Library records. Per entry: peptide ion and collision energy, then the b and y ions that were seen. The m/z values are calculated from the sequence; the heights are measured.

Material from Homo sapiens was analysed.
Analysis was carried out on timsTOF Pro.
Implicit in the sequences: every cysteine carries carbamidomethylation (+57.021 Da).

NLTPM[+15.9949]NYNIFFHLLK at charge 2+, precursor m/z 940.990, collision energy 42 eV
228.1343 100.00 (b2)
260.1969 79.49 (y2)
329.1819 89.36 (b3)
373.2809 20.50 (y3)
426.2347 81.98 (b4)
510.3398 58.20 (y4)
573.2701 52.44 (b5)
657.4083 86.87 (y5)
687.3130 31.15 (b6)
804.4767 52.44 (y6)
850.3763 9.01 (b7)
917.5607 38.53 (y7)
964.4193 77.88 (b8)
1031.6036 64.75 (y8)
1194.6670 18.85 (y9)
1308.7100 18.85 (y10)
1371.6401 47.53 (b11)
1552.7981 10.66 (y12)
1653.8457 47.53 (y13)

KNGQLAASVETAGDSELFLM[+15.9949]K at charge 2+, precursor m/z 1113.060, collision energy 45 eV
294.1482 46.75 (y2)
300.1666 66.21 (b3)
407.2323 64.94 (y3)
428.2252 59.72 (b4)
541.3093 80.52 (b5)
554.3007 100.00 (y4)
612.3464 68.85 (b6)
667.3848 66.21 (y5)
683.3835 76.61 (b7)
770.4155 53.22 (b8)
869.4839 59.72 (b9)
883.4594 66.21 (y7)
998.4863 93.51 (y8)
998.5266 80.52 (b10)
1055.5078 67.53 (y9)
1099.5742 50.63 (b11)
1356.6351 14.28 (y12)
1558.7344 36.35 (b16)
1671.8185 36.35 (b17)

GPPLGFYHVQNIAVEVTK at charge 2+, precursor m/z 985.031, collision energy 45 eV
248.1605 35.72 (y2)
252.1343 81.45 (b3)
347.2289 37.13 (y3)
365.2183 64.31 (b4)
422.2398 100.00 (b5)
476.2715 77.15 (y4)
569.3082 78.56 (b6)
575.3399 71.44 (y5)
646.3770 95.70 (y6)
732.3715 57.13 (b7)
759.4611 72.85 (y7)
869.4305 85.69 (b8)
873.5040 67.14 (y8)
1001.5626 75.73 (y9)
1096.5575 30.00 (b10)
1100.6310 38.57 (y10)
1237.6899 41.43 (y11)
1323.6844 14.28 (b12)
1400.7533 21.42 (y12)
1493.7899 47.14 (b14)

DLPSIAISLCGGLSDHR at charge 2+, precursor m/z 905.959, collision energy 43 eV
312.1779 82.28 (y2)
413.2031 100.00 (b4)
526.2871 33.86 (b5)
597.3243 72.56 (b6)
710.4083 69.34 (b7)
741.3638 54.83 (y7)
901.3945 17.74 (y8)
1014.4785 16.13 (y9)
1070.5551 43.55 (b10)
1101.5106 19.36 (y10)
1285.6317 37.08 (y12)
1485.7478 35.47 (y14)

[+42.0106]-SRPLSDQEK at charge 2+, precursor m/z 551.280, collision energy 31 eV
286.1510 45.95 (b2)
383.2037 54.74 (b3)
404.2140 39.18 (y3)
496.2878 71.63 (b4)
583.3198 44.60 (b5)
606.2729 68.90 (y5)
698.3468 100.00 (b6)
816.4098 69.58 (y7)
826.4053 33.79 (b7)
955.4479 45.95 (b8)

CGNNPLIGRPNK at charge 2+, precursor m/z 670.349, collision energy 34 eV
218.0594 31.86 (b2)
332.1023 42.48 (b3)
358.2085 39.82 (y3)
446.1452 61.96 (b4)
514.3096 25.66 (y4)
543.1980 44.24 (b5)
571.3311 100.00 (y5)
656.2820 49.56 (b6)
684.4152 27.44 (y6)
769.3661 47.78 (b7)
797.4992 43.36 (y7)
894.5519 40.70 (y8)
982.4887 36.28 (b9)
1008.5949 20.35 (y9)
1122.6378 20.35 (y10)

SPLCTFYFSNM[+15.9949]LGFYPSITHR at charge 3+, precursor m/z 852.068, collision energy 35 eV
298.1761 38.38 (b3)
355.7008 100.00 (y6^2)
413.2256 36.35 (y3)
437.2325 59.08 (y7^2)
458.2068 54.05 (b4)
510.7667 47.97 (y8^2)
526.3096 14.14 (y4)
539.2775 31.81 (y9^2)
559.2545 49.49 (b5)
595.8195 22.22 (y10^2)
613.3416 28.27 (y5)
669.3372 29.81 (y11^2)
706.3229 27.78 (b6)
710.3944 57.57 (y6)
843.4089 32.32 (y14^2)
869.3862 20.20 (b7)
873.4577 29.30 (y7)
924.9406 36.87 (y15^2)
998.4747 26.76 (y16^2)
1016.4546 10.10 (b8)
1020.5261 16.66 (y8)
1048.9985 23.74 (y17^2)
1077.5476 19.19 (y9)
1103.4867 13.13 (b9)
1129.0139 25.24 (y18^2)
1185.5559 12.62 (y19^2)
1190.6317 5.05 (y10)
1217.5295 14.65 (b10)
1337.6671 13.13 (y11)
1364.5649 5.05 (b11)

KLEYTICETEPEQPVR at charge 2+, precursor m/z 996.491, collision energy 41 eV
242.1863 100.00 (b2)
371.2401 57.91 (y3)
499.2987 68.41 (y4)
534.2922 93.41 (b4)
628.3413 59.23 (y5)
635.3399 64.45 (b5)
725.3940 75.00 (y6)
748.4240 68.41 (b6)
854.4366 47.36 (y7)
908.4546 89.45 (b7)
955.4843 14.48 (y8)
1037.4972 31.57 (b8)
1084.5270 65.77 (y9)
1244.5576 28.96 (y10)
1267.5875 44.73 (b10)
1357.6416 39.48 (y11)
1458.6893 26.32 (y12)
1493.6829 15.78 (b12)

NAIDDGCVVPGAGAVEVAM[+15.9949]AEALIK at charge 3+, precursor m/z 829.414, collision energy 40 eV
260.1969 60.01 (y2)
299.1714 37.84 (b3)
373.2809 56.20 (y3)
396.2202 39.99 (y7^2)
414.1983 32.98 (b4)
431.7388 30.27 (y8^2)
444.3181 23.78 (y4)
481.2730 58.40 (y9^2)
529.2253 43.24 (b5)
545.7943 26.49 (y10^2)
573.3607 11.89 (y5)
586.2467 22.71 (b6)
644.3978 53.52 (y6)
723.3871 31.88 (y15^2)
746.2774 31.35 (b7)
771.9135 100.00 (y16^2)
791.4332 67.58 (y7)
821.4476 22.17 (y17^2)
845.3458 33.52 (b8)
862.4703 85.94 (y8)
944.4142 25.42 (b9)
961.5387 14.60 (y9)
979.5079 29.74 (y20^2)
1041.4669 10.81 (b10)
1090.5813 23.78 (y10)
1098.4884 20.54 (b11)
1169.5255 12.43 (b12)
1189.6497 12.98 (y11)
1226.5470 25.95 (b13)
1297.5841 25.95 (b14)
1317.7083 5.40 (y13)

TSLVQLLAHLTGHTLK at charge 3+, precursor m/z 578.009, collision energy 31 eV
302.1711 38.94 (b3)
361.2445 58.01 (y3)
401.2395 36.65 (b4)
453.7614 68.70 (y8^2)
489.2800 68.70 (y9^2)
498.3035 58.79 (y4)
529.2980 54.20 (b5)
545.8220 76.32 (y10^2)
555.3250 29.00 (y5)
602.3641 67.19 (y11^2)
656.3726 67.19 (y6)
666.3933 100.00 (y12^2)
715.9276 40.45 (y13^2)
755.4662 55.71 (b7)
769.4567 34.35 (y7)
772.4696 73.29 (y14^2)
815.9856 35.11 (y15^2)
906.5156 29.76 (y8)
977.5527 31.30 (y9)
1076.6462 18.32 (b10)
1090.6367 9.16 (y10)